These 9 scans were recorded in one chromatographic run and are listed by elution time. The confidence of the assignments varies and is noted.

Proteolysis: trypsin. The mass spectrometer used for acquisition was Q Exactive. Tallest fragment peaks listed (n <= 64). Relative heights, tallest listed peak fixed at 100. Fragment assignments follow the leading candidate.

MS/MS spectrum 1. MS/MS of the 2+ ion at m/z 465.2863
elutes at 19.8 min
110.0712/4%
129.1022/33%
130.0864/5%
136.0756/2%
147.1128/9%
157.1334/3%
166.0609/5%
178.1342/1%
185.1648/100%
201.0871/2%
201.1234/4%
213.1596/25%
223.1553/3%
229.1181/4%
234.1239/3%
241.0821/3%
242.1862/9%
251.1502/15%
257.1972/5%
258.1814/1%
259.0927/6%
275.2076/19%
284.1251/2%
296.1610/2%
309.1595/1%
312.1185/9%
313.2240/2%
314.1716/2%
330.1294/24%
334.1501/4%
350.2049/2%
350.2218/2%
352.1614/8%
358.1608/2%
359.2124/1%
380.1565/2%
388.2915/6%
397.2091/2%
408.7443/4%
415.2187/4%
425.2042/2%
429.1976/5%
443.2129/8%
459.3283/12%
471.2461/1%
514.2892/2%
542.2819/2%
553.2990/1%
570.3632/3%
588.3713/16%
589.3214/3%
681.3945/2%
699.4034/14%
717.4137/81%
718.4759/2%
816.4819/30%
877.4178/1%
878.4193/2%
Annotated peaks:
y1-H2O	129.1022
y1-NH3	130.0864
y1	147.1128
a2	185.1648
int. EA	201.0871
int. VE-CO	201.1234
b2	213.1596
int. VE	229.1181
int. EE-H2O	241.0821
int. LK	242.1862
y2-H2O	257.1972
y2-NH3	258.1814
int. EE	259.0927
y2	275.2076
int. EAL-H2O	296.1610
int. EEA-H2O	312.1185
int. ALK	313.2240
int. EAL	314.1716
int. EEA	330.1294
y6-H2O^2	350.2049
int. VEE	358.1608
y6^2	359.2124
y3	388.2915
y7^2	408.7443
int. VEEA	429.1976
int. EEAL	443.2129
y4	459.3283
b4	471.2461
a5	514.2892
b5	542.2819
y5-H2O	570.3632
y5	588.3713
y6-H2O	699.4034
y6	717.4137
y7	816.4819
Call: LVEEALKK (prob. 99%)
Mods: none

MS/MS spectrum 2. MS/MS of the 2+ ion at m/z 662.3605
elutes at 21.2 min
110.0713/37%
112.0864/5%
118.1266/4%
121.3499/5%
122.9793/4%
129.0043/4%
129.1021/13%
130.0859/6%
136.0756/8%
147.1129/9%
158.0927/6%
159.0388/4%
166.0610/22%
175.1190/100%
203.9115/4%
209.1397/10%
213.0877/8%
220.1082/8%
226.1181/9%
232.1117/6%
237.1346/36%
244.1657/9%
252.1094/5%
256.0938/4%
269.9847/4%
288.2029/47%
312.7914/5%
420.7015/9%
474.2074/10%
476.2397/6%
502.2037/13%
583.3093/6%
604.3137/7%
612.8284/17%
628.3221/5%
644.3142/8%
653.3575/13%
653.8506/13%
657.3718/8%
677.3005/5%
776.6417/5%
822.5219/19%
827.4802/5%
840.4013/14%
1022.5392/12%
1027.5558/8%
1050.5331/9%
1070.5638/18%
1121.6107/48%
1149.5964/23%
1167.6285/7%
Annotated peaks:
immonium H	110.0713
immonium R-NH3	112.0864
y1-NH3	158.0927
y1	175.1190
a2	209.1397
b2	237.1346
int. HN	252.1094
b8^2	420.7015
a4	474.2074
b4	502.2037
y11-NH3^2	604.3137
y11^2	612.8284
p-H2O^2	653.3575
p-NH3^2	653.8506
y8	822.5219
b8	840.4013
a10	1022.5392
b10	1050.5331
y10-NH3	1070.5638
a11	1121.6107
b11	1149.5964
Call: VHNEGLPAPIVR, carrying a sodium ion in place of a proton (+21.982 Da) at an undetermined site (prob. 90%)

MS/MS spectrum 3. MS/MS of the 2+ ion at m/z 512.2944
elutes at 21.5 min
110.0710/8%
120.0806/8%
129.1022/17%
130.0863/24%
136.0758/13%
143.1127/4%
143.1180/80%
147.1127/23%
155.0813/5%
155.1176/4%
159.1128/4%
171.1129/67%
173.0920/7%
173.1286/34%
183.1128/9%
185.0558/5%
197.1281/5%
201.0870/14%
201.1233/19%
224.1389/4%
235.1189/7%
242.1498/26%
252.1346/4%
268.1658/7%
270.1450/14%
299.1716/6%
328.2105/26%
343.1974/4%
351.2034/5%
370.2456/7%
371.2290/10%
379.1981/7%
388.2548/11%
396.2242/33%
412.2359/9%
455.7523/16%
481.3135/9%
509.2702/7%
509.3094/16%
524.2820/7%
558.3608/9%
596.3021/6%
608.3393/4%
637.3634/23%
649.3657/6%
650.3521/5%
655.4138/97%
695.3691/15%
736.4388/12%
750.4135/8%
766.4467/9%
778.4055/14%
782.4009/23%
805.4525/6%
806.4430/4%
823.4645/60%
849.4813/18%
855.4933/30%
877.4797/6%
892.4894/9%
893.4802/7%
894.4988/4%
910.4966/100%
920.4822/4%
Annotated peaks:
y1-H2O	129.1022
y1-NH3	130.0863
y1	147.1127
y8^2	455.7523
y4	509.2702
y5	608.3393
y6	695.3691
y7	782.4009
a8	849.4813
b8	877.4797
y8-H2O	892.4894
y8	910.4966
Call: IKSSVDPKK + a sodium ion in place of a proton (+21.982 Da) (site open) (prob. 90%)

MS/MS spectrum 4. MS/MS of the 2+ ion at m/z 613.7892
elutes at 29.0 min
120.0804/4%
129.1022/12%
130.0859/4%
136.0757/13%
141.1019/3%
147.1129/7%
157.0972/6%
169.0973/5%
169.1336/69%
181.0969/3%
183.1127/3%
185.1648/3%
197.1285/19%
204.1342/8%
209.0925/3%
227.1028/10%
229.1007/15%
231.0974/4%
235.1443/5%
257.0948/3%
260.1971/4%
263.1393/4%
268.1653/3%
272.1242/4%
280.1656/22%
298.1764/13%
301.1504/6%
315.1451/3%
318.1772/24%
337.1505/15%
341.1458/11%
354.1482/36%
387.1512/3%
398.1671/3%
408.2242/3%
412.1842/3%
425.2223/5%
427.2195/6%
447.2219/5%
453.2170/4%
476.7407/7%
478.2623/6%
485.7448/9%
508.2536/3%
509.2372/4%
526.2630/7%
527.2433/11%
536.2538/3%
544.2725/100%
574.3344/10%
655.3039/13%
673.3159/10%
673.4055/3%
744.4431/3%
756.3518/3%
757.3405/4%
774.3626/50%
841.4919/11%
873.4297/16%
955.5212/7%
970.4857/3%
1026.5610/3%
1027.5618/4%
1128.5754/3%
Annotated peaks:
y1-H2O	129.1022
y1-NH3	130.0859
y1	147.1129
int. PV-CO	169.1336
int. PV	197.1285
y2	204.1342
int. EP-H2O	209.0925
int. EP	227.1028
a2	229.1007
int. TE	231.0974
b2	257.0948
int. PVT-H2O	280.1656
int. PVT	298.1764
y3-NH3	301.1504
y3	318.1772
int. PEN	341.1458
b3	354.1482
int. PENG	398.1671
a4	425.2223
int. PVTE	427.2195
y4	447.2219
b4	453.2170
y9-H2O^2	476.7407
y9^2	485.7448
y5-H2O	526.2630
y5-NH3	527.2433
b5-H2O	536.2538
y5	544.2725
y6-H2O	655.3039
y6	673.3159
y7-H2O	756.3518
y7-NH3	757.3405
y7	774.3626
y8	873.4297
y9	970.4857
Call: C(pyrocam)LPVTEPENGK (prob. 75%)

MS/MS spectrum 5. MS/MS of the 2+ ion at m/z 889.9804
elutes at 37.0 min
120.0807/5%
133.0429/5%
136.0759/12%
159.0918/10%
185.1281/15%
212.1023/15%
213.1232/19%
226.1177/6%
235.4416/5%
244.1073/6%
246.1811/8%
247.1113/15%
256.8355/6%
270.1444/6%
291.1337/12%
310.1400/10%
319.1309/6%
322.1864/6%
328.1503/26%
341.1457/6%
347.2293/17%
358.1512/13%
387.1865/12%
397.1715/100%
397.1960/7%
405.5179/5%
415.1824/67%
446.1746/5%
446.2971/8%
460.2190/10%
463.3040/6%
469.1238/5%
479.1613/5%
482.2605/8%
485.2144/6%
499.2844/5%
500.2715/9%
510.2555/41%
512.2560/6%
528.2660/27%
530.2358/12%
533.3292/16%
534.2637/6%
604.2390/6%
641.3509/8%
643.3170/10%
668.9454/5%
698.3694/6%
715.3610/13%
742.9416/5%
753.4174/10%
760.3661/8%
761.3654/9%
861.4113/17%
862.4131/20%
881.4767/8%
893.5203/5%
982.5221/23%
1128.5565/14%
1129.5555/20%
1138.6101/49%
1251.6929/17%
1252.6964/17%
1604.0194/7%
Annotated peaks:
immonium Y	136.0759
a2	185.1281
b2	213.1232
y2	246.1811
b3-H2O	310.1400
b3	328.1503
y3	347.2293
a4	387.1865
b4-H2O	397.1715
b4	415.1824
y4	446.2971
a5	500.2715
b5-H2O	510.2555
b5	528.2660
y5	533.3292
b6	641.3509
b7	698.3694
y7	753.4174
y8	881.4767
y9	982.5221
y11	1138.6101
y12	1251.6929
y12 13C	1252.6964
Call: (+26)-VSDSLIGVTQGYSVTVK (prob. 90%)
Mods: an acetaldehyde adduct on the N-terminus

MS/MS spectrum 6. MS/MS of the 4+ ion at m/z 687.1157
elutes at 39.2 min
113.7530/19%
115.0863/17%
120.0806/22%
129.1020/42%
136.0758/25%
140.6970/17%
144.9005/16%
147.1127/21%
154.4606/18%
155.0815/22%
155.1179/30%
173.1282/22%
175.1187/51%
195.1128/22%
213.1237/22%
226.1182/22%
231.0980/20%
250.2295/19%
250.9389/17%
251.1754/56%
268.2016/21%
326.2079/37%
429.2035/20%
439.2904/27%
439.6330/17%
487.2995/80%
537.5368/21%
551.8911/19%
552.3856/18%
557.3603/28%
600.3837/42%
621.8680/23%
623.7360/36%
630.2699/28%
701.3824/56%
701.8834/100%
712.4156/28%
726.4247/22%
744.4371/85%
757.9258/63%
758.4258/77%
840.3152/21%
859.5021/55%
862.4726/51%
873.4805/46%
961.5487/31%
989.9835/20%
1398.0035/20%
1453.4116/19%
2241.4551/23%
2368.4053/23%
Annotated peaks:
immonium Y	136.0758
y1	175.1187
b2-NH3	251.1754
b2	268.2016
y4	487.2995
y5	600.3837
b11^2	701.3824
y7-H2O	726.4247
y7	744.4371
b12^2	757.9258
b12^2 13C	758.4258
y8	873.4805
Call: (+26)-LKYETTIRPIC(cam)LPC(cam)TEGSIQALR (prob. 30%)

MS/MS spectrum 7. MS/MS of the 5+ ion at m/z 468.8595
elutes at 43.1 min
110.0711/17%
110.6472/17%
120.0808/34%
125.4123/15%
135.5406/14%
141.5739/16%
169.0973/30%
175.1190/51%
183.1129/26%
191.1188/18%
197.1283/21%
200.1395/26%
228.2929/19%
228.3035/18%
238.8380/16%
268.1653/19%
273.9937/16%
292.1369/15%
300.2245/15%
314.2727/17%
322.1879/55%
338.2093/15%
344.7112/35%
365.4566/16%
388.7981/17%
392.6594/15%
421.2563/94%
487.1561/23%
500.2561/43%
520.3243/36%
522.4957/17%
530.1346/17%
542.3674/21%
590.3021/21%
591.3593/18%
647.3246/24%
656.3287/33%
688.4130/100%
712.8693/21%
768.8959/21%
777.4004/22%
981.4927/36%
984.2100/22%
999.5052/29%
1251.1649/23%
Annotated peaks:
immonium H	110.0711
immonium F	120.0808
int. PA	169.0973
y1	175.1190
b2-H2O	197.1283
int. VPA	268.1653
y2	322.1879
y6^2	344.7112
y3	421.2563
b8^2	500.2561
y4	520.3243
b10-H2O^2	590.3021
y5	591.3593
b11-H2O^2	647.3246
b11^2	656.3287
y6	688.4130
b12^2	712.8693
b8-H2O	981.4927
b8	999.5052
Call: ITHYHLSFPTNIQVPAVVFR selected as M+1 (prob. 90%)
Mods: none

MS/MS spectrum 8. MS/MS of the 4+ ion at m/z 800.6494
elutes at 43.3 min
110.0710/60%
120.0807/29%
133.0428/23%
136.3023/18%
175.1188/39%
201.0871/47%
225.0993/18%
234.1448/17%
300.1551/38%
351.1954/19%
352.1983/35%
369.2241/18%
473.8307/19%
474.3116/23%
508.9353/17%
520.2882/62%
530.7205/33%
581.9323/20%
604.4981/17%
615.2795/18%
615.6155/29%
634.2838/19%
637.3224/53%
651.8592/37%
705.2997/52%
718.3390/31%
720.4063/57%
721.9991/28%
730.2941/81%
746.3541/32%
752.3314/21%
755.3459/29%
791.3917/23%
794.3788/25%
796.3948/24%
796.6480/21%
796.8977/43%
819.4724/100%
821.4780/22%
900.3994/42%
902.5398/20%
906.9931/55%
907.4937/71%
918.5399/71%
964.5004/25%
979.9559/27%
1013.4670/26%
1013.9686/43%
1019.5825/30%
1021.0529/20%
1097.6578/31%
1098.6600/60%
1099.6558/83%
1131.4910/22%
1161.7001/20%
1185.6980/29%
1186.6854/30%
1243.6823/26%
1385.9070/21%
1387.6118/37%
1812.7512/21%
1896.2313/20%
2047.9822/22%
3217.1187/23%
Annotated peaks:
immonium H	110.0710
immonium F	120.0807
immonium C(cam)	133.0428
y1	175.1188
int. SH	225.0993
int. HTI	352.1983
y4	520.2882
b9^2	530.7205
b16^3	615.2795
b16^3 13C	615.6155
b12^2	705.2997
y6	720.4063
b6	730.2941
b21^3	794.3788
p-NH3^4	796.3948
p-NH3^4 13C	796.6480
p-NH3^4 13C2	796.8977
y7	819.4724
b8	900.3994
y8	918.5399
y17^2	964.5004
b18-H2O^2	1013.4670
b18-NH3^2	1013.9686
y9	1019.5825
y18^2	1021.0529
y11	1243.6823
Call: SC(cam)RPNDVAC(cam)VLDPVHTISHTVVSLPTFR, carrying a sodium ion in place of a proton (+21.982 Da) at an undetermined site (prob. 90%)

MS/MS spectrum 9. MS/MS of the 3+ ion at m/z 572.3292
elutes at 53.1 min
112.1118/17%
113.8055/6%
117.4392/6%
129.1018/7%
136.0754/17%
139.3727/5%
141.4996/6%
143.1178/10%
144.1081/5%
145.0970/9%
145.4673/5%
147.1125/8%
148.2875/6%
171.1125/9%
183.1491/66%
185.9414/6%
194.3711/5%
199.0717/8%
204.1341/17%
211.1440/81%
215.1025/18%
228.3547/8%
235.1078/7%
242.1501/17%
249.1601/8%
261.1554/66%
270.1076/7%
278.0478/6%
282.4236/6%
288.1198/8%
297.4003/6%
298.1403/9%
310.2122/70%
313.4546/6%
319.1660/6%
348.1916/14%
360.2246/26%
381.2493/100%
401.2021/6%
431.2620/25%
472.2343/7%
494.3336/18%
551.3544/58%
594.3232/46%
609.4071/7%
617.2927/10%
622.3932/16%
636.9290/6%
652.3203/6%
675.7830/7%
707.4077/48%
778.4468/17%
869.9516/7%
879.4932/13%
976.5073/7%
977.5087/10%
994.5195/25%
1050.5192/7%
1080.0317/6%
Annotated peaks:
y1-H2O	129.1018
immonium Y	136.0754
int. VA-CO	143.1178
y1	147.1125
int. VA	171.1125
a2	183.1491
y2	204.1341
b2	211.1440
int. VD	215.1025
int. YA	235.1078
int. ALG	242.1501
y3	261.1554
int. DTA-H2O	270.1076
int. DTA	288.1198
b3	310.2122
int. ALY	348.1916
y4	360.2246
b4	381.2493
int. DTAL	401.2021
y5	431.2620
b5	494.3336
b6	551.3544
y6	594.3232
b7	622.3932
y7	707.4077
y8	778.4468
y9	879.4932
y10-H2O	976.5073
y10	994.5195
Call: (+26)-ALVALGAVDTALYAVGGK (prob. 90%)
Mods: an acetaldehyde adduct on the N-terminus